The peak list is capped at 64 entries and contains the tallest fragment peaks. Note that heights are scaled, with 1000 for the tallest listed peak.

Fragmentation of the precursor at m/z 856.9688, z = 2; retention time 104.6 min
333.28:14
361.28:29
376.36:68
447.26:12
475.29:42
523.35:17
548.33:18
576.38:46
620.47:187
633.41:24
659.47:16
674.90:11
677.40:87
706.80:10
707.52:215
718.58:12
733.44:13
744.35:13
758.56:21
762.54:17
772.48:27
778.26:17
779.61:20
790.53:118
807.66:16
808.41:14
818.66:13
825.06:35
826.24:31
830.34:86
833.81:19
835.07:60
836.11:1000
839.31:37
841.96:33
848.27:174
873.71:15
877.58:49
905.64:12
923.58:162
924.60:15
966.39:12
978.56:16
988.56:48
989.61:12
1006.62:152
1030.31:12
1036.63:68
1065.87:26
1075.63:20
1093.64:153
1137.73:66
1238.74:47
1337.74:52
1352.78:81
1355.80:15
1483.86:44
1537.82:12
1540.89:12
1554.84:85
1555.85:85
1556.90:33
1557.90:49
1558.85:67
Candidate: [TMT6plex]-MNTTLSESPFK[TMT6plex] [99%]
Formula: C70[13C]8H127N15[15N]2O23S
Error: +0.6 ppm
Intensity explained: 48%
Backbone bonds with an ion: 9 of 10
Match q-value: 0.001
Protein: Inorganic pyrophosphatase (PPA1, Q15181)
Organism: Homo sapiens
Order taken from the database: P9-F10
Ion assignments: 376.36 (y1), 620.47 (y3), 707.52 (y4), 923.58 (y6), 1036.63 (y7), 1137.73 (y8), 1238.74 (y9), 1352.78 (y10), 361.28 (b1), 475.29 (b2), 576.38 (b3), 677.40 (b4), 790.53 (b5), 877.58 (b6), 1006.62 (b7), 1093.64 (b8), 1337.74 (b10), 772.48 (b5-H2O), 988.56 (b7-H2O), 1075.63 (b8-H2O), 848.27 (precursor-H2O^2+), 924.60 (y6 isotope)

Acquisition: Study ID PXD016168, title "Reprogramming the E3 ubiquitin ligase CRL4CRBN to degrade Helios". Taxon: Homo sapiens. The sample: run type: fraction series; strain: Jurkat; material: cells; health: T-cell acute lymphoblastic leukemia cell line; time: 4 hours; tmt channels: vehicle (DMSO) x3, ALV1 1 µM, ALV2 1 µM; fraction: 11. Cleavage enzyme: trypsin. Acquisition: CID on Orbitrap Fusion Lumos. Low-resolution MS/MS; allow 0.5 m/z on fragment masses.